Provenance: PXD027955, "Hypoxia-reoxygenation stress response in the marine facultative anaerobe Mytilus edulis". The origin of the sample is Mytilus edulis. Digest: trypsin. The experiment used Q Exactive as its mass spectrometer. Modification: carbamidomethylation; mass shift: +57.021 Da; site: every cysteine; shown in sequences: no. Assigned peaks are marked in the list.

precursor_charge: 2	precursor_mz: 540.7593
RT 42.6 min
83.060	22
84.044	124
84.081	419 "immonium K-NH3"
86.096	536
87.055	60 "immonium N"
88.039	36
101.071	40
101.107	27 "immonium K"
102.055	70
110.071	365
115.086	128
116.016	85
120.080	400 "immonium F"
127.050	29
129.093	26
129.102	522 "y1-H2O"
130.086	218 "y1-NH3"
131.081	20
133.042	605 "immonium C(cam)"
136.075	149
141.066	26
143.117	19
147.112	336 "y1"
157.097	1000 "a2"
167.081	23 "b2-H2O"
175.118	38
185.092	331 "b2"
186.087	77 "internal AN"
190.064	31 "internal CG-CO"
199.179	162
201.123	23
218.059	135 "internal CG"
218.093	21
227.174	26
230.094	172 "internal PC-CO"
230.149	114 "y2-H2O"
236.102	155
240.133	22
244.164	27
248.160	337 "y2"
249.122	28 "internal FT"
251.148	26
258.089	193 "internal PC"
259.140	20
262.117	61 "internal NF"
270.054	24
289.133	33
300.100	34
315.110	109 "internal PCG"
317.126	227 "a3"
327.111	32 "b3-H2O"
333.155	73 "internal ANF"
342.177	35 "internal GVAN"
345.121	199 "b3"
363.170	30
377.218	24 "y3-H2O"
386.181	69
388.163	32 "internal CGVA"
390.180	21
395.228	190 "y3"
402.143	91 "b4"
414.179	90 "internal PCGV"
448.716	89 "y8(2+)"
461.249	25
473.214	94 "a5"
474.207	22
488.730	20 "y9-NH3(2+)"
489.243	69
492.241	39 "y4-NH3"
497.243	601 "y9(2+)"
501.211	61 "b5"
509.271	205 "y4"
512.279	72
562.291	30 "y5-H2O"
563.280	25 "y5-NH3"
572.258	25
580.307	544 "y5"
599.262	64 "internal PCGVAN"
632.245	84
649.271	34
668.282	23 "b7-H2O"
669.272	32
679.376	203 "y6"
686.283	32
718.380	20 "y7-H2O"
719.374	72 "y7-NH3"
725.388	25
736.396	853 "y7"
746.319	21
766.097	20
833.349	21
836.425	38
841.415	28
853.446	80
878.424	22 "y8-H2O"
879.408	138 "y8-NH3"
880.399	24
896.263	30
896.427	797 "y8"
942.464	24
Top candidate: SPCGVANFTK
ID confidence: 99%
Modifications: only the fixed ones
Molecular formula: C46H73N13O15S
Explained intensity: 76%
From protein: Small ribosomal subunit protein eS19 (MEDL_41839, A0A8S3T4R2)
Protein's organism: Mytilus edulis
Observed mass: 1079.504 Da
Residues the ladder does not order: none